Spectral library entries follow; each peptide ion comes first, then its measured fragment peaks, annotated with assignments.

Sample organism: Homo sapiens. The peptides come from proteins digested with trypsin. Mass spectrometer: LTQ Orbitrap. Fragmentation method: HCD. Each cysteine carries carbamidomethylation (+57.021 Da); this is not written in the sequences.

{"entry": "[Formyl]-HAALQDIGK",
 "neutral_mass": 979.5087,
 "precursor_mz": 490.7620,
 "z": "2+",
 "mz": [110.071,120.081,129.103,130.088,136.076,143.119,144.081,147.113,166.062,175.120,186.124,203.119,204.135,209.104,216.099,237.099,291.064,302.081,303.064,308.091,308.136,317.220,320.091,347.676,357.178,401.572,420.001,421.222,427.156,431.738,432.249,434.227,445.165,456.181,462.193,474.192,476.766,481.760,501.289,516.209,541.356,546.954,560.306,562.292,590.640,597.290,605.972,632.298,646.300,664.309,673.396,679.275,680.374,681.364,694.346,731.396,744.432,752.408,765.379,779.431,780.438,783.356,815.468,816.455],
 "intensity": [6,6,14,2,5,2,4,7,10,3,2,2,9,3,2,8,17,14,8,9,5,6,100,2,2,1,2,3,3,2,2,2,12,8,4,12,3,6,1,8,1,2,2,8,1,3,2,3,4,5,3,8,2,3,7,1,6,2,2,3,7,2,3,2],
 "ion": ["Imm-H","","y1-H2O","y1-NH3","","","","y1","b1","","y2-H2O","","y2","a2","","b2","","","","","b3","y3","","","internal LQD","","","b4","","","y4","","","","","","","p-H2O^2","","","","","y5","","","","","","b6-H2O","b6","y6","","","","","","y7","","","","","","y8",""]}
Reliability: 90%

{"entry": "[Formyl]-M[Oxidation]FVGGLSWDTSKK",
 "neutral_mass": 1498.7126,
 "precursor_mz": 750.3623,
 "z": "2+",
 "mz": [114.271,119.471,120.081,129.103,136.076,147.113,155.082,173.129,175.121,176.038,178.293,201.125,219.153,220.113,279.100,295.113,312.178,316.131,323.108,330.185,336.158,348.591,376.173,394.182,404.162,415.202,422.177,435.227,463.291,479.196,519.183,536.222,539.784,578.316,589.317,625.210,628.343,708.425,709.365,718.369,741.364,764.393,765.433,786.461,851.432,852.462,950.466,964.510,1021.538,1060.557,1078.561,1177.627],
 "intensity": [3,2,25,6,11,6,8,4,4,6,7,8,5,3,6,15,7,20,44,5,94,4,6,13,4,8,19,11,9,5,6,9,11,8,12,5,7,7,5,29,12,5,10,5,24,16,5,12,19,5,100,11],
 "ion": ["","","Imm-F","y1-H2O","","y1","","internal LS-CO","","b1","","internal LS","","","","a2","","","b2","","","","","a3","b3-H2O","b4-CH4SO","b3","","y4","b4","","b5","y10^2","y5","y11^2","","","","","p-CH4SO^2","p-H2O^2","y6","","","y7","","","y8","y9","y10-H2O","y10","y11"]}
Reliability: 90%